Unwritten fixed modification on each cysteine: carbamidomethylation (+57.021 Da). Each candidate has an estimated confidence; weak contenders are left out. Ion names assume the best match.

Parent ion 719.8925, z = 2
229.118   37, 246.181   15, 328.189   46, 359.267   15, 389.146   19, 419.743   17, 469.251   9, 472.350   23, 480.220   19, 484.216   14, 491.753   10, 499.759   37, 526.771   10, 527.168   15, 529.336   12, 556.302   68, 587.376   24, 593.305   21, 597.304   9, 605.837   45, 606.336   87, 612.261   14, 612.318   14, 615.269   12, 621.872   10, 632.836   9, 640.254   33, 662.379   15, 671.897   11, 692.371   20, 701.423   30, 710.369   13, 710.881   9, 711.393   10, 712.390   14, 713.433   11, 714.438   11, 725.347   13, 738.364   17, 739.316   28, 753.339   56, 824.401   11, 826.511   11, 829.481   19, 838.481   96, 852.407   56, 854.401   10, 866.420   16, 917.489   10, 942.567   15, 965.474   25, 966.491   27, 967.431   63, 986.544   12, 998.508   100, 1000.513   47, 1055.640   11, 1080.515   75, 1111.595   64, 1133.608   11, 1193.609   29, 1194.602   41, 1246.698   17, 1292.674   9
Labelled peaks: 998.508 is y_8, 838.481 is y_7, 1080.515 is b_9, 556.302 is y_9 2+, 1111.595 is y_9, 967.431 is b_8, 852.407 is b_7, 328.189 is b_3, 605.837 is y_10 2+, 1194.602 is b_10 iso1, 229.118 is b_2, 499.759 is y_8 2+, 701.423 is y_6, 1193.609 is b_10, 587.376 is y_5, 472.350 is y_4, 480.220 is int(HNDL), 419.743 is y_7 2+, 738.364 is b_6, 246.181 is y_2, 662.379 is y_11 2+, 527.168 is int(CHND), 359.267 is y_3, 484.216 is b_8 2+, 710.369 is a_6, 710.881 is precursor-H2O 2+, 1292.674 is b_11, 597.304 is b_10 2+
Potential peptides:
- DLVLCHNDLLVK: 99%
Modifications: only the fixed ones
Chemical formula: C63H107N17O19S
Theoretical neutral mass: 1437.7650 Da
Precursor mass error: +3.8 ppm
Share of listed intensity explained: 60%
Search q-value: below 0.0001

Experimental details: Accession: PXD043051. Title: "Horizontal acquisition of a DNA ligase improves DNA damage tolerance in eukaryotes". organism=Adineta vaga. Digestion: trypsin. MS instrument: timsTOF Pro.